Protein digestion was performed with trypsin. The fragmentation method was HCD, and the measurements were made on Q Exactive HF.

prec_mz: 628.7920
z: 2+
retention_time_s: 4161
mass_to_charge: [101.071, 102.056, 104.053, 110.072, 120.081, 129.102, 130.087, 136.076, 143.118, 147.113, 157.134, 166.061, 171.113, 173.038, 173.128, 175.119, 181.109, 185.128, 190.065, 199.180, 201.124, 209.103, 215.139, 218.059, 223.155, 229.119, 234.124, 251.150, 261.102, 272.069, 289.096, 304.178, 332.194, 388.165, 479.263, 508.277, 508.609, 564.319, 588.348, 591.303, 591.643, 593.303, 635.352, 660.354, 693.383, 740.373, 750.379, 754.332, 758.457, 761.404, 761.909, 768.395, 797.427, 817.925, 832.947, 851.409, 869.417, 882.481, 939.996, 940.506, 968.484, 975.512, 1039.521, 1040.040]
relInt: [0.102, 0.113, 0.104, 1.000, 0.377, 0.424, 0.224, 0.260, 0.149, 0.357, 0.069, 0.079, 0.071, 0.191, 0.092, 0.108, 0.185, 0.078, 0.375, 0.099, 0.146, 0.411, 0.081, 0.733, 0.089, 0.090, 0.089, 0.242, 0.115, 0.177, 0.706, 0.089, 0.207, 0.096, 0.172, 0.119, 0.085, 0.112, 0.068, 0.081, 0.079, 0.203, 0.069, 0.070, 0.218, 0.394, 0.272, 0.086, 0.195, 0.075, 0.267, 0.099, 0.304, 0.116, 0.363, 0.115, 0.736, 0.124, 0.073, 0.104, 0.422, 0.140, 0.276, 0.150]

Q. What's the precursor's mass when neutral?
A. The calculation (m/z − 1.00728) × 2 returns 1255.569 Da.

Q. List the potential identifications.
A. NCAVEFNFGQK
Posterior probability: 99%

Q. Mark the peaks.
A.
| m/z | ion |
|---|---|
| 101.071 | imm Q |
| 102.056 | imm E |
| 120.081 | imm F |
| 129.102 | y1-H2O |
| 130.087 | y1-NH3 |
| 143.118 | internal AV-CO |
| 147.113 | y1 |
| 171.113 | internal AV |
| 190.065 | a2 |
| 201.124 | internal VE-CO |
| 218.059 | b2 |
| 229.119 | internal VE |
| 261.102 | a3 |
| 272.069 | b3-NH3 |
| 289.096 | b3 |
| 332.194 | y3 |
| 388.165 | b4 |
| 479.263 | y4 |
| 593.303 | y5 |
| 740.373 | y6 |
| 851.409 | y7-H2O |
| 869.417 | y7 |
| 968.484 | y8 |
| 1039.521 | y9 |

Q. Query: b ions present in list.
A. b2, b3 and b4.

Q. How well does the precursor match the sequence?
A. Expected m/z 628.7901; deviation +3.1 ppm.

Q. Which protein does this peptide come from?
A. Heterogeneous nuclear ribonucleoprotein U (Hnrnpu, Q8VEK3), residues 428 to 438.